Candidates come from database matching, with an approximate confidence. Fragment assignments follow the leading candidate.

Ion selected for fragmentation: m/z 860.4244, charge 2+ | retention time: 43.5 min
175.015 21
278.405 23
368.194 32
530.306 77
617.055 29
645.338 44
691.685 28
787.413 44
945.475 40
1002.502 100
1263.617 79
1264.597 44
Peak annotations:
y6 530.306
y7 645.338
y9 787.413
y11 945.475
y12 1002.502
y15 1263.617
Putative peptide: ASAGGLGGFGSAAAN(deam)AAAAAR (90%)
Molecular formula: C71H114N24O26
Mass error: +0.4 ppm
Intensity explained: 68%
Cleavages seen: 6 of 20

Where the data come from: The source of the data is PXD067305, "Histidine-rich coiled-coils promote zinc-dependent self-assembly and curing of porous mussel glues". The sample material stems from Mytilus edulis. The study examines a histidine-rich mussel foot protein (mefp-12) and its role in zinc-dependent assembly and curing of mussel adhesive plaques. Gel bands of mussel glue proteins were analysed by proteomics to identify proteins. The proteins underwent trypsin digestion. The mass spectrometer was Orbitrap Fusion.